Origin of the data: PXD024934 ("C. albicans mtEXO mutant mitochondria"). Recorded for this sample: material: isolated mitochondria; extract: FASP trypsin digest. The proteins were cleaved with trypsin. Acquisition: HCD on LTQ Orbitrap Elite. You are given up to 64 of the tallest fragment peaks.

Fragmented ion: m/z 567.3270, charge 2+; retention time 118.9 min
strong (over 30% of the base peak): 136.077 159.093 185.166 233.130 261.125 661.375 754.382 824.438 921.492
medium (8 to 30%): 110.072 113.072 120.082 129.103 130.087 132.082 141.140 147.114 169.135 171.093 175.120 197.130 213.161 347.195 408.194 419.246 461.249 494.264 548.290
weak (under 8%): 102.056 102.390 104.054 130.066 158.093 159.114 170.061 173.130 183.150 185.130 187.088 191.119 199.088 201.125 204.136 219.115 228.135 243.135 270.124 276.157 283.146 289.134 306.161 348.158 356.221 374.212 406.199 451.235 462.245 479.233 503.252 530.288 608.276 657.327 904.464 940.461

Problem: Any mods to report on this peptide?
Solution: No, none to report.

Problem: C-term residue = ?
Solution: The residue is arginine (R).

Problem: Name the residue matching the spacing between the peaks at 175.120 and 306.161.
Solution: The spacing of 131.041 matches methionine (M), whose residue mass is 131.040.

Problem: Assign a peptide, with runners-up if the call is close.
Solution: VIPYLELMR
Reliability: secure, 99%

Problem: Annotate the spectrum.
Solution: 102.056 immonium E; 104.054 immonium M; 136.077 immonium Y; 158.093 y1-NH3; 175.120 y1; 185.166 a2; 213.161 b2; 233.130 int PY-CO; 243.135 int LE; 261.125 int PY; 289.134 y2-NH3; 306.161 y2; 356.221 int LEL; 374.212 int IPY; 406.199 int YLE; 419.246 y3; 461.249 y7++; 503.252 int PYLE; 548.290 y4; 661.375 y5; 824.438 y6; 904.464 y7-NH3; 921.492 y7

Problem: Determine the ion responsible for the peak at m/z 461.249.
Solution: The m/z 461.249 peak is y7++, meaning the last 7 residues (PYLELMR), charge 2+.